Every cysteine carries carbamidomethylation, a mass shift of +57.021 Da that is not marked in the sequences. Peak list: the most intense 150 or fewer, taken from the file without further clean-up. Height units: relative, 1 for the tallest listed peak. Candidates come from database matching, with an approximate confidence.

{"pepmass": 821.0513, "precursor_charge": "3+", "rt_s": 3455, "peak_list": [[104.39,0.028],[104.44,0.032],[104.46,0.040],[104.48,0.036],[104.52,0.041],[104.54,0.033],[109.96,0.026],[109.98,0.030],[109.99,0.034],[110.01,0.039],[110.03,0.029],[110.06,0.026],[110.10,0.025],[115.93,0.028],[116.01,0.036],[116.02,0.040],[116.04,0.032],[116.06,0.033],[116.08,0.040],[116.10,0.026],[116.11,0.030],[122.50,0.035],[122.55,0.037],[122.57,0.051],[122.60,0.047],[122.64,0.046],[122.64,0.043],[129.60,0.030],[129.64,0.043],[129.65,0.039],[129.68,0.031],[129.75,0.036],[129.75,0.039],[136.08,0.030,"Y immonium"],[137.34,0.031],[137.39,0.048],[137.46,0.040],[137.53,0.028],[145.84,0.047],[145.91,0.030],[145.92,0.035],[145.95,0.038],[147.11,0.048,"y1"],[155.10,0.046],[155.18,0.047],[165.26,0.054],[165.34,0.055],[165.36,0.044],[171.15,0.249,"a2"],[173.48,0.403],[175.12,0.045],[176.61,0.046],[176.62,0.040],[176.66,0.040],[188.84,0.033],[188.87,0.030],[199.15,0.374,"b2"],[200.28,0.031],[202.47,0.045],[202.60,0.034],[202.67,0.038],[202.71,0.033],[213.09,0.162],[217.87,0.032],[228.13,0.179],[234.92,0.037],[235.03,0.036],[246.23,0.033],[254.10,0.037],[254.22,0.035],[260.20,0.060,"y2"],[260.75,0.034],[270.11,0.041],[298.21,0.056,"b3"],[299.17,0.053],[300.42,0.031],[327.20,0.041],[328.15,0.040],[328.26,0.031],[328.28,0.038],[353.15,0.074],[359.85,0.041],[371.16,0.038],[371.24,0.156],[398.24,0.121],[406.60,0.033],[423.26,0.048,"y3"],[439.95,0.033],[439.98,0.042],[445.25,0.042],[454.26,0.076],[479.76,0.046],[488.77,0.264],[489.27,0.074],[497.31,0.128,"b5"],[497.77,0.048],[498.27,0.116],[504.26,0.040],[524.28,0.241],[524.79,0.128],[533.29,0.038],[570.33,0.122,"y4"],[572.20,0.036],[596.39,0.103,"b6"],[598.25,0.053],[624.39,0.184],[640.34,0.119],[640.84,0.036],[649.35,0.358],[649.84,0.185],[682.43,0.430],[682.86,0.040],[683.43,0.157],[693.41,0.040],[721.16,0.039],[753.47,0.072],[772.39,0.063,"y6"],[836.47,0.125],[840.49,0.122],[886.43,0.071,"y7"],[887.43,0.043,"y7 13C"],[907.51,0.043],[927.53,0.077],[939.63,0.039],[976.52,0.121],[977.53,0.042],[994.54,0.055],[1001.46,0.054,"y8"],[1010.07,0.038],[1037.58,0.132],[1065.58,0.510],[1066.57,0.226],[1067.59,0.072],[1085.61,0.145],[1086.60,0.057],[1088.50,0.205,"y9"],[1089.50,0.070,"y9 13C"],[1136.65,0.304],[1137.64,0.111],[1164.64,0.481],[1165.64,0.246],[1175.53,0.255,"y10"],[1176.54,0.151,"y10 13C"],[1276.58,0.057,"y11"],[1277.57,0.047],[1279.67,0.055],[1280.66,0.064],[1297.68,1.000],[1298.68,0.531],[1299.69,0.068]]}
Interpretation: VVVQAVDNSDGTTSSDNSDFYIK (99%)
Mods: none
Elemental formula: C104H161N27O42
Intensity explained: 16%
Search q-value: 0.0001
Neutral mass: 2460.132 Da
Probably co-isolated: VVRPATPDASAVPDGTSSAPTLPVR (3+), giving y1 175.12, y3 371.24, b6 624.39, y6 682.43, y7 753.47, b8 836.47, y8 840.49, y9 927.53, b10 994.54, b11 1065.58, y11 1085.61, b12 1164.64, y13 1297.68

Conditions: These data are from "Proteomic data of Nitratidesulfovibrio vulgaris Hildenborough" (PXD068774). organism=Nitratidesulfovibrio vulgaris str. Hildenborough. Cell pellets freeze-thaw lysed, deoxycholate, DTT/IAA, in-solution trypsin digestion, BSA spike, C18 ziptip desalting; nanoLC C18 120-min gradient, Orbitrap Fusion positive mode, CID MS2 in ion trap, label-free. Sample conditions: strain: Hildenborough DSM 644; material: whole cell pellet; treatment: no sulfamethoxazole; dose: 0 µM; medium: hydrogen, acetate, sulfate; time: day 31, late stationary phase; extract: tryptic digest of crude extract. Digest: trypsin. Data were collected with HCD fragmentation on Orbitrap Fusion.